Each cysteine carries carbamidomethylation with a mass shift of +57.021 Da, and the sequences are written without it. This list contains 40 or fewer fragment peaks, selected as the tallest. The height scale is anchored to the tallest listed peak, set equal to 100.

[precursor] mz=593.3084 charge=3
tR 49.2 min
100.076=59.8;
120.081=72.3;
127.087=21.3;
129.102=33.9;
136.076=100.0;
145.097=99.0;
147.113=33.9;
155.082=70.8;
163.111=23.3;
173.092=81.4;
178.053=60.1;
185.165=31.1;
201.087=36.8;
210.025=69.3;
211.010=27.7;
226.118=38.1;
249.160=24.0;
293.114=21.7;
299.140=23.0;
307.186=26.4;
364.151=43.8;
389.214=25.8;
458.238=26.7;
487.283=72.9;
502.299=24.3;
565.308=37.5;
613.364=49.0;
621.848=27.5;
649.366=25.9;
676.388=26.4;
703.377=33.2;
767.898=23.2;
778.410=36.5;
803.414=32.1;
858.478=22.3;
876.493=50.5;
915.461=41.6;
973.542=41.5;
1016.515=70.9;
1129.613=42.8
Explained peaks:
147.11	y1 +K
389.21	y4 +GNA
502.30	y5 +I
649.37	y6 +F
778.41	y7 +E
915.46	y8 +H
458.24	y8^2
1016.52	y9 +T
565.31	y10^2 +L
621.85	y11^2 +L
703.38	y12^2 +Y
767.90	y13^2 +E
803.41	y14^2 +A
173.09	b2 +AT
129.10	y1-H2O
155.08	b2-H2O
226.12	b3-H2O
145.10	a2
201.09	int AE
293.11	int EY
364.15	int AEY
120.08	immonium F
136.08	immonium Y
Shortlist: {"ATAEYLLTHEFIGNAK": 0.99}
Modified residues: none; Molecular formula: C81H124N20O25; Monoisotopic mass: 1776.9046 Da; Precursor error: -0.7 ppm; Intensity explained: 61%; Bond coverage: 12 of 15; Measured neutral mass: 1776.903 Da; Order not shown by the fragments: A1-T2, G13-A15

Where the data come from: Proteins were digested with trypsin. Instrument: Q Exactive, HCD.